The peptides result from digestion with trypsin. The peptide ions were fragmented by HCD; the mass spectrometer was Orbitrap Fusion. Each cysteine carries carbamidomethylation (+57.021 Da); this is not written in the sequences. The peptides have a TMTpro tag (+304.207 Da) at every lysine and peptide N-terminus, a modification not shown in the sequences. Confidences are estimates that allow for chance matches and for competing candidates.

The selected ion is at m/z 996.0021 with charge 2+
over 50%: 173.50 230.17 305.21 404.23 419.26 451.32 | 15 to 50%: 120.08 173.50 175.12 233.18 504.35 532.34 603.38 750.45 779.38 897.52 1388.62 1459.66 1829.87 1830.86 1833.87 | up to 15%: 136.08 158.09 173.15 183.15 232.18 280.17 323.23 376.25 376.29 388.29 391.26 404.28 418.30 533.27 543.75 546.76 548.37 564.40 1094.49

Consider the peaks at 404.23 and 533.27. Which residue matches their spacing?
gap=129.04; residue=glutamate (E); residue mass=129.04

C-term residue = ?
R, arginine.

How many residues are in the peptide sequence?
Number of residues: 15.

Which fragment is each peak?
120.08: imm(F)
158.09: y1-NH3
175.12: y1
305.21: tag ion
391.26: a1
404.23: y4
419.26: b1
504.35: a2
532.34: b2
533.27: y5
603.38: b3
750.45: b4
897.52: b5
1094.49: y10
1388.62: y12
1459.66: y13

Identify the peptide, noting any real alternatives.
NIAFFSTNCVEGTAR
Confidence in the match: 0.99

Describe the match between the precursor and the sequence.
Theory gives m/z 996.0024; the error is then -0.3 ppm.